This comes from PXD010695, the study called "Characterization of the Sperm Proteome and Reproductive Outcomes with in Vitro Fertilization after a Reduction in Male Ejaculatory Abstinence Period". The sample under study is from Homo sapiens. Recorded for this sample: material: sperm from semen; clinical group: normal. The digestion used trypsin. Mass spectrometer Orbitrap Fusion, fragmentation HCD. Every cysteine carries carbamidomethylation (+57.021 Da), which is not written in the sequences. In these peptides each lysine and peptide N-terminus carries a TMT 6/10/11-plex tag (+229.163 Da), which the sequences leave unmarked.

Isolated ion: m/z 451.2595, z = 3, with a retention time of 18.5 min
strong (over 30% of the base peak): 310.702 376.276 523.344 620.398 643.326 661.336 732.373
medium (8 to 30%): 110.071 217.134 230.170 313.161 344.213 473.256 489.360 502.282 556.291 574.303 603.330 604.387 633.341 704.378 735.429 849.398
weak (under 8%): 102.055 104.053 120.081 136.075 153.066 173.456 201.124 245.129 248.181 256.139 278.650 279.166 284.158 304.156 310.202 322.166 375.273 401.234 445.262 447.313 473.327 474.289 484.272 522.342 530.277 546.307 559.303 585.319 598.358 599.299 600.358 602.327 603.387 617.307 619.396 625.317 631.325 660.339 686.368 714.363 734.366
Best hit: NETSAPFK
Confidence: confident, 99%
Competing matches: n/a
Mods: only the fixed ones
Chemical formula: C55[13C]8H100N12[15N]2O18
Monoisotopic mass: 1350.7549 Da
Precursor mass error: +1.3 ppm
Bond coverage: 7 of 7
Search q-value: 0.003
Species: Homo sapiens
Measured neutral mass: 1350.757 Da
Peak assignments: 102.055 (E immonium) | 120.081 (F immonium) | 217.134 (internal PF-CO) | 230.170 (tag ion) | 245.129 (internal PF) | 310.702 (y3++) | 344.213 (b1) | 376.276 (y1) | 473.256 (b2) | 523.344 (y2) | 546.307 (a3) | 556.291 (b3-H2O) | 574.303 (b3) | 620.398 (y3) | 633.341 (a4) | 643.326 (b4-H2O) | 661.336 (b4) | 704.378 (a5) | 714.363 (b5-H2O) | 732.373 (b5)